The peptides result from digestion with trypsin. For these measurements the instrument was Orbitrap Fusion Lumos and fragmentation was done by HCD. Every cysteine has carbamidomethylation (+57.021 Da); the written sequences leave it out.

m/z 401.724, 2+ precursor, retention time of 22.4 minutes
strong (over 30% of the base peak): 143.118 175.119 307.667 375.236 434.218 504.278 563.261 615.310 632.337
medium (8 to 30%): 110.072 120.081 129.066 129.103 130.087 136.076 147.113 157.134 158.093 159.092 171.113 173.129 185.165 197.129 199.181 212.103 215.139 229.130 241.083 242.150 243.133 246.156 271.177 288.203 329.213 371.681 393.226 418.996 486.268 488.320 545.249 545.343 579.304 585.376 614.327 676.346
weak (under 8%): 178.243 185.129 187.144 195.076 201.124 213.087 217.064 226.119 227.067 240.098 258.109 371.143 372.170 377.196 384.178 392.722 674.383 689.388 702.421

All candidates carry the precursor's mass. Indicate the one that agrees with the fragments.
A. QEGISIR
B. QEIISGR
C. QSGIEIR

The answer is QEGISIR, option A. Matched b and y ions per candidate: 7 for A, 4 for B and 3 for C.

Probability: 99%
Marked peaks:
- y1, 175.119
- y3, 375.236
- y1-NH3, 158.093
- y2, 288.203
- y2-NH3, 271.177
- y4, 488.320
- b2-NH3, 241.083
- y5, 545.343
- y6, 674.383
- b2-H2O, 240.098
- precursor-H2O²⁺, 392.722
- b2, 258.109